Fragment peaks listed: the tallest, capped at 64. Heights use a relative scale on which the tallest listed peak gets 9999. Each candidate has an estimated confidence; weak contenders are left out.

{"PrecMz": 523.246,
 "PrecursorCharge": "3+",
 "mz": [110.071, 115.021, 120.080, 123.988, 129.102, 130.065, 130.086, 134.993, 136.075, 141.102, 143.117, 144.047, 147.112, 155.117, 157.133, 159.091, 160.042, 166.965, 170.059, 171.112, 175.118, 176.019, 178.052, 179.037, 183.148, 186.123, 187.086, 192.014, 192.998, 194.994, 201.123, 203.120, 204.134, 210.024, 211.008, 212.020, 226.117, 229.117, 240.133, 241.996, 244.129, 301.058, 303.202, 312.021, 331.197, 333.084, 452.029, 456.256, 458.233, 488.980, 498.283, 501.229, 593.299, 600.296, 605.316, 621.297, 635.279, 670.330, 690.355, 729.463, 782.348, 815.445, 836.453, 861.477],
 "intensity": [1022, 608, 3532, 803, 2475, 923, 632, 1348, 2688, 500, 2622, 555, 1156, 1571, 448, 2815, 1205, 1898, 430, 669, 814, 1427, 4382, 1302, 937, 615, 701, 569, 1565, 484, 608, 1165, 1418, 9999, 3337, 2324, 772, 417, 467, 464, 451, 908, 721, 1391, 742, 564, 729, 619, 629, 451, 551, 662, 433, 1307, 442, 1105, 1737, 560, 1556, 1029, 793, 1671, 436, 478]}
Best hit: KDGEAVWFGC(cam)DVGK
Match confidence: 98%
Other candidates: none
PTMs: carbamidomethylation on C10
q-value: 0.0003
Protein: Bleomycin hydrolase (BLMH, Q13867)
Precursor neutral mass: 1566.716 Da
What each peak is:
  120.080 immonium F
  129.102 y1-H2O
  130.086 y1-NH3
  147.112 y1
  159.091 immonium W
  186.123 y2-H2O
  204.134 y2
  226.117 b2-H2O
  244.129 b2
  303.202 y3
  501.229 b5
  600.296 b6
  635.279 y6
  782.348 y7

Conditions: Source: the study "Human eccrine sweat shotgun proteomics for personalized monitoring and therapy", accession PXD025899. The sample under study is from Homo sapiens. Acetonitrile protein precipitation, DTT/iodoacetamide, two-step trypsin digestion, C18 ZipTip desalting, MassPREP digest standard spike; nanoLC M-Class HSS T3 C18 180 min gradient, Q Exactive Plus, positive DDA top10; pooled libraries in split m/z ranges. Experimental condition: material: eccrine sweat; clinical group: healthy. Proteolytic enzyme: trypsin. Instrument | Q Exactive Plus. Where isotope peaks gave a fragment's charge, it was converted to its singly charged m/z.